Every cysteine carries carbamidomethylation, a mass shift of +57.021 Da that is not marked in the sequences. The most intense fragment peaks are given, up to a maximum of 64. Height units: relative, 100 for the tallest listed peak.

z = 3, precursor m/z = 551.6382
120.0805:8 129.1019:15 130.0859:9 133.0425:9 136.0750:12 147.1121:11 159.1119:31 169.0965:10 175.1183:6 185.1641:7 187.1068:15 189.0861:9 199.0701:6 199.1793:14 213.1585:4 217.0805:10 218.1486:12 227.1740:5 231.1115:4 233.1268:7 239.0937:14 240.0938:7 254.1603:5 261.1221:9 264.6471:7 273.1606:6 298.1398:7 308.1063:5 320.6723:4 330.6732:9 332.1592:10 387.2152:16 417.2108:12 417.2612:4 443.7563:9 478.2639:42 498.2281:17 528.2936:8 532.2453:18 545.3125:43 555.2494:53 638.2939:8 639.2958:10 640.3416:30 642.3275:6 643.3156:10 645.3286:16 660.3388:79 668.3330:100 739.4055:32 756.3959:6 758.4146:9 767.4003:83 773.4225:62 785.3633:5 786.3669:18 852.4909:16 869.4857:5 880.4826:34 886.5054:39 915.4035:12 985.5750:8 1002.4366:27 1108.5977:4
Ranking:
1) RLAPYATLVLQTER with a sodium ion in place of a proton (+21.982 Da) (unlocalised), probability 40%
Peak annotations: y5 668.33, y6 767.40, b7 773.42, y4 555.25, b8 886.51, y7 880.48, b7 2+ 387.22, immonium Y 136.08, internal APY 332.16, b8 2+ 443.76, b9 985.58, b7-NH3 756.40, y1 175.12, b8-NH3 869.49

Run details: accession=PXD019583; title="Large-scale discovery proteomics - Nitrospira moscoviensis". Sampled organism(s): Nitrospira moscoviensis. Conditions of this sample: run type: fraction series; strain: M-1; genome: NZ_CP011801.1; material: cells; medium: NOB mineral salts medium with nitrite; setting: membrane bioreactor, steady state; extract: soluble protein fraction, high pH reversed-phase fractionated; fraction: high pH fraction 3. Peptides were produced with trypsin as the protease. Data were collected on Q Exactive.